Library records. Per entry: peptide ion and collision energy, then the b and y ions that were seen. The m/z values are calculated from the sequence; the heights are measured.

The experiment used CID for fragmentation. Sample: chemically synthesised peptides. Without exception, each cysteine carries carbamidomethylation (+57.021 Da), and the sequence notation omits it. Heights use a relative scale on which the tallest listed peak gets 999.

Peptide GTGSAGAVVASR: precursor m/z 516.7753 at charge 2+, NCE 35
159.076	20	b2
175.119	30	y1
262.151	170	y2
303.130	60	b4
333.188	330	y3
365.714	20	y8^2
374.167	130	b5
409.230	30	y9^2
431.188	60	b6
432.257	529	y4
437.741	130	y10^2
488.265	240	y11^2
502.226	60	b7
531.325	420	y5
601.294	110	b8
602.362	220	y6
659.383	999	y7
700.362	100	b9
730.421	280	y8
771.400	90	b10
817.453	60	y9
858.432	30	b11
874.474	130	y10

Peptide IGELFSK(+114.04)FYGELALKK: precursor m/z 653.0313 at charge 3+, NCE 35
275.208	20	y2
300.155	230	b3
379.742	20	y7^2
388.292	30	y3
413.239	110	b4
445.243	20	b7^2
459.329	70	y4
461.274	80	y8^2
518.777	10	b8^2
534.808	90	y9^2
560.308	90	b5
572.413	170	y5
600.308	30	b9^2
628.819	30	b10^2
693.340	20	b11^2
699.393	370	y11^2
701.456	60	y6
749.882	20	b12^2
758.477	230	y7
772.927	889	y12^2
785.401	20	b13^2
829.469	999	y13^2
841.943	30	b14^2
889.478	40	b7
893.991	979	y14^2
905.991	20	b15^2
921.540	100	y8
922.501	899	y15^2
1036.546	30	b8
1068.609	60	y9

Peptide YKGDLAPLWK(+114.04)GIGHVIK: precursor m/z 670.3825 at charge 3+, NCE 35
260.197	90	y2
277.176	10	y5^2
292.166	130	b2
349.187	10	b3
359.265	40	y3
373.198	20	b7^2
429.740	30	b8^2
464.214	80	b4
483.298	100	y8^2
496.324	70	y4
522.779	20	b9^2
553.346	120	y5
576.338	140	y9^2
577.298	90	b5
632.880	150	y10^2
643.848	190	b10^2
648.335	160	b6
681.406	360	y11^2
716.925	120	y12^2
723.451	270	y7
728.901	30	b12^2
745.388	20	b7
757.412	20	b13^2
773.467	160	y13^2
825.941	70	b14^2
830.980	60	y14^2
858.472	90	b8
859.491	999	y15^2
875.475	80	b15^2
923.539	50	y16^2
932.017	340	b16^2
965.589	70	y8
1044.551	40	b9
1151.668	30	y9
1361.805	30	y11

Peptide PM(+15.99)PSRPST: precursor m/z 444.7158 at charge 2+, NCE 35
245.095	400	b2
304.150	10	y3
322.672	20	y6^2
396.189	60	y7^2
585.281	20	b5
644.336	999	y6
791.372	10	y7

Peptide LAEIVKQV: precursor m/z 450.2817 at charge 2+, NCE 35
185.128	400	b2
246.145	200	y2
314.171	300	b3
374.240	500	y3
391.742	999	b7^2
427.255	899	b4
473.308	500	y4
526.324	400	b5
586.392	400	y5
654.419	300	b6
715.435	699	y6
782.477	799	b7

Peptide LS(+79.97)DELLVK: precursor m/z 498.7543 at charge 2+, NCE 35
147.113	480	y1
236.678	70	y4^2
246.181	579	y2
281.090	370	b2
301.200	50	y5^2
359.265	529	y3
396.117	410	b3
442.212	290	y7^2
472.349	999	y4
525.159	230	b4
601.392	450	y5
638.243	180	b5
716.419	959	y6
751.327	170	b6
850.396	460	b7
883.417	599	y7

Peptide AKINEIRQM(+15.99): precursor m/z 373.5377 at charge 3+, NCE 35
166.053	127	y1
200.139	63	b2
225.610	16	y3^2
278.658	190	b5^2
282.152	127	y4^2
294.112	63	y2
313.223	48	b3
335.200	270	b6^2
346.673	254	y5^2
413.251	206	b7^2
427.266	32	b4
450.213	999	y3
460.237	143	y7^2
477.280	270	b8^2
524.284	48	y8^2
556.309	460	b5
563.297	143	y4

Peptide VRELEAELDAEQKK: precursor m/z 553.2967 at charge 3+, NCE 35
193.113	10	b3^2
202.137	10	y3^2
256.177	30	b2
275.208	40	y2
302.177	300	y5^2
314.177	40	b5^2
349.695	40	b6^2
359.690	140	y6^2
385.219	90	b3
403.266	110	y3
414.217	80	b7^2
416.232	519	y7^2
470.759	70	b8^2
480.753	70	y8^2
498.303	180	b4
516.272	270	y9^2
528.272	130	b9^2
532.309	180	y4
563.791	20	b10^2
580.793	10	y10^2
603.346	450	y5
627.346	420	b5
628.312	150	b11^2
637.335	40	y11^2
692.341	30	b12^2
698.383	450	b6
701.857	110	y12^2
718.373	939	y6
756.389	70	b13^2
827.426	999	b7
831.457	360	y7
940.510	120	b8
960.500	50	y8
1031.537	20	y9
1055.537	180	b9
1126.574	30	b10
1255.616	50	b11
1383.675	40	b12

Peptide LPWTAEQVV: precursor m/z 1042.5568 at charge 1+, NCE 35
397.223	30	b3
498.271	50	b4
569.308	60	b5
646.341	20	y6
698.351	190	b6
826.409	390	b7
832.420	30	y7
925.478	999	b8
929.473	40	y8

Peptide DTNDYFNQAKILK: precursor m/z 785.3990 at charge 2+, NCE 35
260.197	210	y2
331.125	10	b3
373.281	569	y3
407.761	20	y7^2
446.152	10	b4
481.295	20	y8^2
501.376	10	y4
562.827	50	y9^2
572.413	20	y5
599.262	30	b10^2
609.215	20	b5
620.340	999	y10^2
655.804	50	b11^2
677.362	729	y11^2
700.472	20	y6
712.346	70	b12^2
727.886	320	y12^2
756.284	260	b6
814.515	599	y7
961.583	20	y8
1197.517	360	b10
1239.673	110	y10
1310.601	250	b11
1353.716	100	y11
1423.685	410	b12

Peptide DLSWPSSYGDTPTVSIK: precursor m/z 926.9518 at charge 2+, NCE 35
316.150	20	b3
347.229	50	y3
502.230	30	b4
644.398	120	y6
676.341	440	y13^2
745.445	80	y7
769.380	370	y14^2
773.346	20	b7
812.896	110	y15^2
860.472	40	y8
917.494	200	y9
936.410	10	b8
1080.557	120	y10
1108.458	30	b10
1167.589	50	y11
1209.506	60	b11
1254.621	50	y12
1351.674	999	y13
1506.675	70	b14
1706.791	20	b16

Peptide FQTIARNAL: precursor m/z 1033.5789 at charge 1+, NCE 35
317.182	10	y3
377.182	80	b3
473.283	110	y4
490.266	30	b4
544.320	120	y5
561.303	60	b5
657.404	250	y6
717.404	999	b6
758.452	230	y7
831.447	420	b7
886.510	140	y8
902.484	370	b8

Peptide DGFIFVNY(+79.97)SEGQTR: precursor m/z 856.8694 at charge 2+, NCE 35
276.167	100	y2
320.124	260	b3
404.225	70	y3
433.208	190	b4
461.247	260	y4
517.701	20	y8^2
567.235	30	y9^2
580.277	210	b5
590.289	150	y5
640.769	170	y10^2
677.321	410	y6
679.345	390	b6
697.311	180	y11^2
770.845	90	y12^2
793.388	140	b7
799.356	110	y13^2
920.351	280	y7
1034.394	999	y8
1036.418	270	b8
1123.450	80	b9
1133.462	689	y9
1252.492	120	b10
1280.531	939	y10
1309.514	60	b11
1393.615	50	y11
1437.572	140	b12
1538.620	60	b13
1540.683	30	y12

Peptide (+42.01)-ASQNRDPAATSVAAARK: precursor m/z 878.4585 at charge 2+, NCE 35
441.707	30	b8^2
443.188	40	b4
445.288	10	y4
477.225	30	b9^2
516.325	30	y5
521.804	10	y11^2
527.749	40	b10^2
571.265	30	b11^2
599.290	70	b5
615.394	20	y6
657.368	100	y13^2
691.837	10	b14^2
702.426	20	y7
714.317	999	b6
778.419	20	y15^2
803.473	40	y8
805.406	380	b16^2
821.935	30	y16^2
953.444	30	b9
1042.600	889	y11
1054.491	20	b10
1141.523	20	b11
1157.627	50	y12
1240.592	40	b12
1311.629	20	b13
1382.666	20	b14
1453.703	30	b15